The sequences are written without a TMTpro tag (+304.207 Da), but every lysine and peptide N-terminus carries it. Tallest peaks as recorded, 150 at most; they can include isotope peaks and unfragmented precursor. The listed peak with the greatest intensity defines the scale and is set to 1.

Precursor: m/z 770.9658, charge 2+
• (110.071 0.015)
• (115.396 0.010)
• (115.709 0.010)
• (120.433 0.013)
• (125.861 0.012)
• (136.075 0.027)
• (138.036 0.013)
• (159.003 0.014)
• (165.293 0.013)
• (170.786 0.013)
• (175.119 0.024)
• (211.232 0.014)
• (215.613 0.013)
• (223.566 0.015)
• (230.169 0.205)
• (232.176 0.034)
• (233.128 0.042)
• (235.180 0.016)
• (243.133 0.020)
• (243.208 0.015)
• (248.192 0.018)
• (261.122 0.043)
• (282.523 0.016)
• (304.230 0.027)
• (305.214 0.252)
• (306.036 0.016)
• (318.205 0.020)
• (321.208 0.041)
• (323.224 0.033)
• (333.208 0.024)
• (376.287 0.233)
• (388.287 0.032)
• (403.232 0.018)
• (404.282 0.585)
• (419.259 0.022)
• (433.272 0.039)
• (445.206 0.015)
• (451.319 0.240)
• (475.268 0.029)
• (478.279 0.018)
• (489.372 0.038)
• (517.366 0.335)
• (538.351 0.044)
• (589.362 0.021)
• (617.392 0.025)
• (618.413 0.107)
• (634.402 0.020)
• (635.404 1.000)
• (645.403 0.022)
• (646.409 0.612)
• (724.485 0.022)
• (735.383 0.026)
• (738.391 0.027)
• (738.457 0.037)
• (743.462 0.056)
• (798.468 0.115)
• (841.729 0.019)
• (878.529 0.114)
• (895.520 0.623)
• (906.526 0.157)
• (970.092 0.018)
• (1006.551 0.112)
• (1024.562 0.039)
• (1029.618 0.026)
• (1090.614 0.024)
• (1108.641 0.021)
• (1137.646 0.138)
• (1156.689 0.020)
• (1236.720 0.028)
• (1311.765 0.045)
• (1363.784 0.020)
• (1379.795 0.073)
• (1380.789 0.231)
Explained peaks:
mz,ion
451.319,y1 +K
538.351,y2 +S
635.404,y3 +P
798.468,y4 +Y
895.520,y5 +P
1024.562,y6 +E
1137.646,y7 +L
404.282,b1 +V
517.366,b2 +L
646.409,b3 +E
743.462,b4 +P
906.526,b5 +Y
1090.614,b7 +PS
617.392,y3-H2O
1006.551,y6-H2O
376.287,a1
489.372,a2
618.413,a3
878.529,a5
233.128,internal PY-CO
243.133,internal LE
261.122,internal PY
445.206,internal PYPS
136.075,Y immonium
305.214,intact tag
Candidate: VLEPYPSK, probability 99%
Modified residues: only the fixed ones
Chemical formula: C60[13C]14H119N11[15N]4O19
Bonds covered: 7 of 7
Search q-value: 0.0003
From protein: Leucine--tRNA ligase, cytoplasmic (Lars1, Q8BMJ2)
Protein's organism: Mus musculus
Stretches of unproven order: none

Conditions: This one is from Mus musculus. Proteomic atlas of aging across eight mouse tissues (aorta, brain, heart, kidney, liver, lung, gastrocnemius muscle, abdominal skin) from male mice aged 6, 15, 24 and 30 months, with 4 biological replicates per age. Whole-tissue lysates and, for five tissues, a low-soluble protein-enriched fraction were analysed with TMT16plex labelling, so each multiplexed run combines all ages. Digestion protease: trypsin. Measurements were performed with Orbitrap Fusion Lumos as the instrument.